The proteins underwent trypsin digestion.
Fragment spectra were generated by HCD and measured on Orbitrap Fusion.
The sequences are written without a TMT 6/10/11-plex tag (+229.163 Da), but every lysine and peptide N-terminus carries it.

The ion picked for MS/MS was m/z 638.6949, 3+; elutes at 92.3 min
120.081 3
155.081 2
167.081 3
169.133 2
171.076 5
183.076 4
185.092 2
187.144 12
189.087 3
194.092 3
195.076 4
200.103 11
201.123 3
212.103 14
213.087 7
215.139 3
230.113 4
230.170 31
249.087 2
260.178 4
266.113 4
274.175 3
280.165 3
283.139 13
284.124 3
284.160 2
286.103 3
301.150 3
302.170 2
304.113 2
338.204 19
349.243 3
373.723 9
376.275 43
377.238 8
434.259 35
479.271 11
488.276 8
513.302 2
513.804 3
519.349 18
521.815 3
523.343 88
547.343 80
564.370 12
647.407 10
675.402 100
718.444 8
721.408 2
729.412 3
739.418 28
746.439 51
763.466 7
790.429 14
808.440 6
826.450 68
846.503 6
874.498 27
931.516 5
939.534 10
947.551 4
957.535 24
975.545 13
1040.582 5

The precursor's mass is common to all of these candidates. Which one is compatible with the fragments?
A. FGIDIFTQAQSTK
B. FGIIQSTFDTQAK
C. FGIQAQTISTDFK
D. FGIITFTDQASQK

Choice C (FGIQAQTISTDFK).

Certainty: high
Peaks accounted for: 376.275 -> y1 | 523.343 -> y2 | 739.418 -> y4 | 826.450 -> y5 | 939.534 -> y6 | 1040.582 -> y7 | 377.238 -> b1 | 434.259 -> b2 | 547.343 -> b3 | 675.402 -> b4 | 746.439 -> b5 | 874.498 -> b6 | 975.545 -> b7 | 721.408 -> y4-H2O | 808.440 -> y5-H2O | 729.412 -> b5-NH3 | 957.535 -> b7-H2O | 349.243 -> a1 | 519.349 -> a3 | 647.407 -> a4 | 718.444 -> a5 | 846.503 -> a6 | 947.551 -> a7 | 171.076 -> int ST-H2O | 187.144 -> int TI-CO | 189.087 -> int ST | 200.103 -> int QA | 201.123 -> int IS | 212.103 -> int QT-H2O | 215.139 -> int TI | 230.113 -> int QT | 283.139 -> int AQT-H2O | 284.160 -> int TIS-H2O | 286.103 -> int STD-H2O | 301.150 -> int AQT | 302.170 -> int TIS | 304.113 -> int STD | 120.081 -> imm(F) | 230.170 -> whole tag